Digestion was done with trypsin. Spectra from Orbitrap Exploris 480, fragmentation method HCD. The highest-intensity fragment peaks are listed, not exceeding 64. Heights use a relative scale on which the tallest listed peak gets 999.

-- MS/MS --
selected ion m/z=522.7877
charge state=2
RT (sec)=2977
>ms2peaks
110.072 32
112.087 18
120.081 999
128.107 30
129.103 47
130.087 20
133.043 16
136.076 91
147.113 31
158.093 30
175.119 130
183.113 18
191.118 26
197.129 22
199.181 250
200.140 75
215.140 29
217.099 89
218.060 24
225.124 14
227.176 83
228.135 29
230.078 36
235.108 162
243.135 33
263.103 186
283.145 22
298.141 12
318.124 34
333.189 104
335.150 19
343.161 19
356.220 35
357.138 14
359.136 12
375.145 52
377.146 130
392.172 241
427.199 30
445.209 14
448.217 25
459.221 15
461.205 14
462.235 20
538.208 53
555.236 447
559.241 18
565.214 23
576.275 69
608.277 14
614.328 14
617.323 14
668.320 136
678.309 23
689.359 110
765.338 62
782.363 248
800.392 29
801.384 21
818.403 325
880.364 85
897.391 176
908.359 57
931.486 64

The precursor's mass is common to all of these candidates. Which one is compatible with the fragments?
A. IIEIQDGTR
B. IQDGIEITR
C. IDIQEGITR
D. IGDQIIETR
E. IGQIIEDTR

A; IIEIQDGTR. The number of matched b and y ions is 9 for A, 2 for B, 2 for C, 2 for D and 2 for E.

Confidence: confident, 99%
Fragment ions:
112.09	imm(R-NH3)
158.09	y1-NH3
175.12	y1
199.18	a2
227.18	b2
333.19	y3
356.22	b3
448.22	y4
576.28	y5
689.36	y6
800.39	y7-H2O
818.40	y7
931.49	y8